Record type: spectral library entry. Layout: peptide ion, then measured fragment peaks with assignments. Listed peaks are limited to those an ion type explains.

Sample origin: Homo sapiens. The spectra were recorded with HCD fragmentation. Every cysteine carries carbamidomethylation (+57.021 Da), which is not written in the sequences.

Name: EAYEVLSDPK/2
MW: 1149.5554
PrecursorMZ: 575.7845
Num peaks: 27
129.102 263 y1-H2O
130.087 56 y1-NH3
136.076 641 imm. Y
147.113 96 y1
173.092 117 a2
183.077 80 b2-H2O
183.113 28 int(LS-H2O)
185.165 63 int(VL-CO)
201.087 70 b2
201.123 42 int(LS)
213.160 46 int(VL)
226.155 220 y2-H2O
229.118 26 int(EV)
244.166 999 y2
265.118 80 int(YE-CO)
293.113 375 int(YE)
346.140 122 b3-H2O
359.193 34 y3
364.149 33 b3
392.182 76 int(YEV)
446.224 83 y4
475.182 95 b4-H2O
559.309 238 y5
640.362 38 y6-H2O
658.378 204 y6
787.418 83 y7
950.482 41 y8
Chance of being right: 0.99